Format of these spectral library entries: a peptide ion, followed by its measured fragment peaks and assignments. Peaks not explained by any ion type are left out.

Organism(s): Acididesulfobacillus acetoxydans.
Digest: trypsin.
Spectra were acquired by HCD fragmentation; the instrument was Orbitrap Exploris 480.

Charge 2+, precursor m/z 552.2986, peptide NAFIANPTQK
<peaks>
101.0721	13 [imm(Q)]
120.0815	100 [imm(F)]
129.1030	57 [y1-H2O+]
130.0878	22 [y1-NH3+]
147.1135	46 [y1+]
158.0934	78 [a2+]
186.0885	50 [b2+]
258.1480	12 [y2-NH3+]
333.1573	61 [b3+]
473.2762	64 [y4+]
587.3224	26 [y5+]
658.3549	90 [y6+]
771.4401	66 [y7+]
918.5099	75 [y8+]
</peaks>
Match confidence: high

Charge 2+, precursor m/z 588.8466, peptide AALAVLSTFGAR
<peaks>
115.0875	14 [a2+]
120.0814	64 [imm(F)]
175.1200	34 [y1+]
256.1674	45 [b3+]
327.2068	32 [b4+]
426.2752	10 [b5+]
450.2485	10 [y4+]
551.2964	16 [y5+]
638.3287	74 [y6+]
751.4154	100 [y7+]
850.4841	73 [y8+]
921.5162	42 [y9+]
</peaks>
Match confidence: high

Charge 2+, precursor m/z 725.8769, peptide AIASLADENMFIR
<peaks>
104.0535	11 [imm(M)]
120.0816	15 [imm(F)]
157.1345	43 [a2+]
175.1194	15 [y1+]
185.1295	39 [b2+]
325.1896	18 [b4-H2O+]
680.3602	11 [y5+]
809.4028	20 [y6+]
924.4232	100 [y7+]
995.4681	68 [y8+]
1108.5441	20 [y9+]
1195.5842	32 [y10+]
1266.6268	34 [y11+]
</peaks>
Match confidence: high